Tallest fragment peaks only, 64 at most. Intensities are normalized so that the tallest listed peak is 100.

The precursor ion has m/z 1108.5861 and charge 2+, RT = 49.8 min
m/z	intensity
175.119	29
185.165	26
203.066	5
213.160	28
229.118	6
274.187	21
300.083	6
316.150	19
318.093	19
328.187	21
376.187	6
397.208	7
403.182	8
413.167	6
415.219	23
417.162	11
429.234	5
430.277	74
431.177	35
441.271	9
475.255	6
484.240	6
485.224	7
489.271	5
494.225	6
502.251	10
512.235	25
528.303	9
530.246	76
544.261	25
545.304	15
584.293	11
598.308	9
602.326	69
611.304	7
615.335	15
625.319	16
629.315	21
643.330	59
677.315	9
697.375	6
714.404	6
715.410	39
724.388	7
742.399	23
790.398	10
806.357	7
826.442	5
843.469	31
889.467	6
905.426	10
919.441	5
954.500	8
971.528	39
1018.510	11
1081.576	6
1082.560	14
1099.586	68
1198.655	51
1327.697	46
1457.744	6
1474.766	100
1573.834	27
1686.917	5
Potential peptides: {"LVDSDLVFEVQQQLGDGVVR": 0.99}
PTMs: none; Formula: C97H158N26O33; Theoretical neutral mass: 2215.1485 Da; Explained intensity: 87%; Bonds covered: 17 of 19; Protein match: ATP synthase subunit beta (atpD, Q5ZRA1); Order not fixed by the main ion series: L1-V2, G17-V18
Identified fragments: 175.119 (y1); 274.187 (y2); 430.277 (y4); 545.304 (y5); 602.326 (y6); 715.410 (y7); 843.469 (y8); 971.528 (y9); 1099.586 (y10); 1198.655 (y11); 1327.697 (y12); 1474.766 (y13); 1573.834 (y14); 1686.917 (y15); 213.160 (b2); 328.187 (b3); 415.219 (b4); 530.246 (b5); 643.330 (b6); 742.399 (b7); 889.467 (b8); 1018.510 (b9); 826.442 (y8-17); 954.500 (y9-17); 1081.576 (y10-18); 1082.560 (y10-17); 1457.744 (y13-17); 397.208 (b4-18); 512.235 (b5-18); 625.319 (b6-18); 724.388 (b7-18); 185.165 (a2); 502.251 (a5); 615.335 (a6); 714.404 (a7); 203.066 (DS internal); 229.118 (DL internal); 300.083 (DSD-18 internal); 316.150 (SDL internal); 318.093 (DSD internal); 376.187 (VFE internal); 417.162 (VDSD internal); 431.177 (DSDL internal); 475.255 (DLVF internal); 489.271 (LVFE internal)

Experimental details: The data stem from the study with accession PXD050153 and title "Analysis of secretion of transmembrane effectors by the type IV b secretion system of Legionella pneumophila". The sample under study is from Legionella pneumophila. Sucrose gradient membrane fractionation into 12 fractions, optional 8 M urea extraction, SDS-PAGE, in-gel trypsin/chymotrypsin digestion; Easy-nLC 1200 reversed phase 57 or 87 min gradient, Q Exactive HF data-dependent HCD. The peptides result from digestion with trypsin. Peptide fragmentation: HCD.